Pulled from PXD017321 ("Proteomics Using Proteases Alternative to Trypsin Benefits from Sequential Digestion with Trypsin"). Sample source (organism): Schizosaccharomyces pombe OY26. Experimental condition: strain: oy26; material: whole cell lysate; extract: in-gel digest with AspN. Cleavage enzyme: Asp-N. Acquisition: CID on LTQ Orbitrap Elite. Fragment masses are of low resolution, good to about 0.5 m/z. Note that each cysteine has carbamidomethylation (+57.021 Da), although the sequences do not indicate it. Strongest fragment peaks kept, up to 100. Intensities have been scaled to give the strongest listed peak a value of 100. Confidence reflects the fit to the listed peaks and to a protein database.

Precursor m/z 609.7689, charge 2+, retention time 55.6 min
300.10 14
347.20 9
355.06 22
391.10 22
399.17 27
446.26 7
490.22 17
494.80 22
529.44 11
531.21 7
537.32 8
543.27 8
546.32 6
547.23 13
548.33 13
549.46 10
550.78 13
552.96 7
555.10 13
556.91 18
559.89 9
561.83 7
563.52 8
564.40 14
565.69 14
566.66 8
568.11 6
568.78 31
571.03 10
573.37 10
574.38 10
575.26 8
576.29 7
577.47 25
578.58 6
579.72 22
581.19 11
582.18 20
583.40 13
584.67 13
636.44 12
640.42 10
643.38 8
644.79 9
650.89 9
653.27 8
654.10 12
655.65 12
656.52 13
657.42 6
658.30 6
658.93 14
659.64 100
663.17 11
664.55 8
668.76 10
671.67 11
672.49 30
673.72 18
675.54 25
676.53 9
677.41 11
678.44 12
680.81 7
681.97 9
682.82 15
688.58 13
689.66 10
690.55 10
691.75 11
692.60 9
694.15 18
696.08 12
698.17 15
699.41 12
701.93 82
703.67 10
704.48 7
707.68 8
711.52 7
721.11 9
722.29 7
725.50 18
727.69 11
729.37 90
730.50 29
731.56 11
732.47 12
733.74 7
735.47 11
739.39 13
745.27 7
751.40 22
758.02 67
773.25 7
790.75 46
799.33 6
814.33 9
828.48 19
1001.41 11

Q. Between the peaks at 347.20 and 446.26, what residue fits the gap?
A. Observed difference: 99.06. Matching residue: valine (V). Residue mass: 99.07.

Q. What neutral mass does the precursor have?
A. It is 1217.523 Da, since (m/z − 1.00728) × 2 gives that value.

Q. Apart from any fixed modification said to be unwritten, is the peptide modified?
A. None.

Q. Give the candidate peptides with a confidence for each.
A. DDCVGPEVEKA - confident

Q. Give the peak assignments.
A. 347.20 (y3), 391.10 (b3), 446.26 (y4), 490.22 (b4), 543.27 (y10-H2O 2+), 547.23 (b5), 711.52 (y7-H2O), 729.37 (y7), 730.50 (y7 isotope), 745.27 (a7), 773.25 (b7), 828.48 (y8), 1001.41 (b9)